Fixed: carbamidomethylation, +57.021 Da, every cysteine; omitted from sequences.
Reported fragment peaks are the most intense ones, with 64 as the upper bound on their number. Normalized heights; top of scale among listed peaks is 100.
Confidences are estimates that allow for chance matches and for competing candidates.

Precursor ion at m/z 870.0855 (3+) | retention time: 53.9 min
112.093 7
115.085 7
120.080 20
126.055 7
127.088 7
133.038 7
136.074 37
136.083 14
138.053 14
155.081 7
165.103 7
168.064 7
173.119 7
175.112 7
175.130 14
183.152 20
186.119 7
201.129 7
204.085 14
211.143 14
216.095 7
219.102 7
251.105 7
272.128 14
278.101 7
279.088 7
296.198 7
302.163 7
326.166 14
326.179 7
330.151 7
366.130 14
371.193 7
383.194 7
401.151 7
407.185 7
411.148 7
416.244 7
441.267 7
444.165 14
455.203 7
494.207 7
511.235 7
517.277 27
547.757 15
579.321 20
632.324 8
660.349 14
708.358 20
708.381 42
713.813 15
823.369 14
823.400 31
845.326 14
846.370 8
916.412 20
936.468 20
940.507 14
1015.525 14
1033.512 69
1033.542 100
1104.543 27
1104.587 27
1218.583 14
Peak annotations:
  579.321 y5
  708.358 y6
  823.400 y7
  936.468 y8
  1033.542 y9
  517.277 y9++
  1104.587 y10
  1218.583 y11
  660.349 b7
  1015.525 y9-H2O
  326.179 internal PID
  366.130 internal SYD
  120.080 immonium F
  136.074 immonium Y
Top candidate: TSGGPFITTSYDYNAPIDEYGLAR
How sure: 0.90
Modifications: none | Molecular formula: C117H170N28O40 | Monoisotopic mass: 2607.2129 Da | Matched intensity: 38% | Bond coverage: 8 of 23 | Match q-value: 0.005 | Measured neutral mass: 2607.235 Da | Order not fixed by the main ion series: T1-I7, T8-Y13, Y20-R24

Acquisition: Sample: Vitis vinifera. The sample: material: leaf apoplastic fluid; extract: apoplastic proteins, methanol/ammonium acetate precipitated, in-gel trypsin digest. Digested with trypsin. Data acquired on TripleTOF 6600.